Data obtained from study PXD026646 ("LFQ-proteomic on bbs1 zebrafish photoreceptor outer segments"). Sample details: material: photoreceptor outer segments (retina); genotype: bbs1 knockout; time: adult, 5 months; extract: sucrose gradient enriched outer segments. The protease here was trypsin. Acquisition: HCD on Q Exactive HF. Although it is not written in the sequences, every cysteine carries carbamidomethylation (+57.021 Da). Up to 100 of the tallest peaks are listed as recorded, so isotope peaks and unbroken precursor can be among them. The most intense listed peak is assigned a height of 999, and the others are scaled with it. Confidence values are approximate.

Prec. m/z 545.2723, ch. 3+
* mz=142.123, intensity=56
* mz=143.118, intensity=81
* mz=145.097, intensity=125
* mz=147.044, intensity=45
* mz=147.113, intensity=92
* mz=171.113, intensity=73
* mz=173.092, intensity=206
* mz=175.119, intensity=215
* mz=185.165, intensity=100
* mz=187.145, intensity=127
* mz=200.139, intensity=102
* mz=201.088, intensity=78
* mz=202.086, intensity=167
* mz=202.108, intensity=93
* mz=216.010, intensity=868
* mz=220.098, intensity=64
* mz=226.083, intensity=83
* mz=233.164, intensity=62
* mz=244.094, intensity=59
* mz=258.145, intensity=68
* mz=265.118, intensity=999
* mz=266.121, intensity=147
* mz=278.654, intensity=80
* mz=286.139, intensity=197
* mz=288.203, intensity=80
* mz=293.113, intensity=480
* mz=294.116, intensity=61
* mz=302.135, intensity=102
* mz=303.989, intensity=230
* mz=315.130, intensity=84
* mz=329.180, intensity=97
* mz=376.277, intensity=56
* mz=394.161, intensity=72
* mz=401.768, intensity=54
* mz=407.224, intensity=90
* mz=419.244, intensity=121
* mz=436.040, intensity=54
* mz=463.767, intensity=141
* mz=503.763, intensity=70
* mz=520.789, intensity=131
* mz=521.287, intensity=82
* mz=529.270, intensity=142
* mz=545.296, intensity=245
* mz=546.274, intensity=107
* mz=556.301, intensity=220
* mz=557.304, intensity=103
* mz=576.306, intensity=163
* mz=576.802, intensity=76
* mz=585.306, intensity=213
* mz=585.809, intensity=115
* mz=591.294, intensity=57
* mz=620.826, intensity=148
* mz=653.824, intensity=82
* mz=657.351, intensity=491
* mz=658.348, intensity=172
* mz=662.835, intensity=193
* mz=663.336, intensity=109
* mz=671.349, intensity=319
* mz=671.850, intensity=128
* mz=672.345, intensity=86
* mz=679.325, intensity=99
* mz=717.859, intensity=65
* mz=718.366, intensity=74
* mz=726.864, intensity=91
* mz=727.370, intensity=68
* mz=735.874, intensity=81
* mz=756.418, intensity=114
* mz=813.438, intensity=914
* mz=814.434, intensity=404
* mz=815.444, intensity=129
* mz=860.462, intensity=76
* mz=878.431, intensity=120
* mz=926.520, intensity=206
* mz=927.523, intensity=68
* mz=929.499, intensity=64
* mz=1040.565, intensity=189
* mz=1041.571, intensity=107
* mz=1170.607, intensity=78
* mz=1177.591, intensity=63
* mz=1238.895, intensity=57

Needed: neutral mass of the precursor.
1632.795 Da. Working: subtract the proton mass 1.00728 from the m/z, then multiply by 3.

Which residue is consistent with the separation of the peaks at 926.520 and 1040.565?
Here the gap is 114.045, a match for asparagine (N) with its residue mass of 114.043.

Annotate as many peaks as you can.
175.119 (y1 +R), 288.203 (y2 +L), 419.244 (y3 +M), 556.301 (y4 +H), 278.654 (y4^2+), 657.351 (y5 +T), 329.180 (y5^2+), 756.418 (y6 +V), 813.438 (y7 +G), 407.224 (y7^2+), 926.520 (y8 +L), 463.767 (y8^2+), 1040.565 (y9 +N), 520.789 (y9^2+), 585.306 (y10^2+ +E), 620.826 (y11^2+ +A), 671.349 (y12^2+ +T), 735.874 (y13^2+ +E), 293.113 (b2 +YE), 394.161 (b3 +T), 576.306 (y10-H2O^2+), 662.835 (y12-NH3^2+), 726.864 (y13-H2O^2+), 265.118 (a2), 143.118 (internal-LG-CO), 145.097 (internal-TA-CO), 171.113 (internal-LG), 173.092 (internal-TA), 201.088 (internal-AE), 226.083 (internal-EN-H2O), 244.094 (internal-EN), 258.145 (internal-GVT), 302.135 (internal-ETA), 315.130 (internal-AEN), 266.121 (a2 M+1), 294.116 (b2 M+1), 521.287 (y9^2+ M+1), 557.304 (y4 M+1), 576.802 (y10-H2O^2+ M+1), 585.809 (y10^2+ M+1), 658.348 (y5 M+1), 663.336 (y12-NH3^2+ M+1), 671.850 (y12^2+ M+1), 672.345 (y12^2+ M+2), 727.370 (y13-H2O^2+ M+1), 927.523 (y8 M+1), 1041.571 (y9 M+1)

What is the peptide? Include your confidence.
YETAENLGVTHMLR (0.99)